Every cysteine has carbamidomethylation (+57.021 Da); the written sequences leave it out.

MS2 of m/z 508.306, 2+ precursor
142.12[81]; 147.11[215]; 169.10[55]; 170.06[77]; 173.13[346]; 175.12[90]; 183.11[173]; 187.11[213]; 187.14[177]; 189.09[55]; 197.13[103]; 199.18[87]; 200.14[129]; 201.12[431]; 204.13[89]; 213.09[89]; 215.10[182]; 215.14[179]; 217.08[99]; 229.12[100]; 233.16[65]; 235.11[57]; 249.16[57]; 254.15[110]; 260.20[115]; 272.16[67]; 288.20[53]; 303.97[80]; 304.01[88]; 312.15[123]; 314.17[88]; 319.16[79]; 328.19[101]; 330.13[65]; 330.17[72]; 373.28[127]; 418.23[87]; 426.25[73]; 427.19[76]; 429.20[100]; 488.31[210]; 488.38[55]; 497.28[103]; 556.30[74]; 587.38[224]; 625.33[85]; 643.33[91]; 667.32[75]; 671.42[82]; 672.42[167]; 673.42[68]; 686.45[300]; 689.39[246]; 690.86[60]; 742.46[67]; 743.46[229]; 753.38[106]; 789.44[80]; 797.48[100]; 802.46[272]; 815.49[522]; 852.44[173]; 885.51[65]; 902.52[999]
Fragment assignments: 147.11 is y1 +K | 260.20 is y2 +L | 373.28 is y3 +L | 488.31 is y4 +D | 587.38 is y5 +V | 686.45 is y6 +V | 815.49 is y7 +E | 902.52 is y8 +S | 201.12 is b2 +IS | 330.17 is b3 +E | 643.33 is b6 +VVD | 797.48 is y7-H2O | 183.11 is b2-H2O | 312.15 is b3-H2O | 173.13 is a2 | 187.11 is VD-CO internal | 189.09 is SE-CO internal | 215.10 is VD internal | 217.08 is SE internal | 229.12 is EV internal | 314.17 is VVD internal | 328.19 is EVV internal
Match: ISEVVDLLK
Probability: 0.99
Could also be: none
Modifications: none
Backbone bonds with an ion: 8 of 8
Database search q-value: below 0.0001
Source protein: DNA mismatch repair protein (MSH6, A0AAA9SZP1)
Protein's organism: Bos taurus
Order not fixed by the main ion series: none

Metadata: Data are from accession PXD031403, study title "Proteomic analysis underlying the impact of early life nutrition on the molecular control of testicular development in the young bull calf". The sample comes from Bos taurus. The enzyme used for digestion was trypsin. Spectra were recorded on Q Exactive using HCD fragmentation.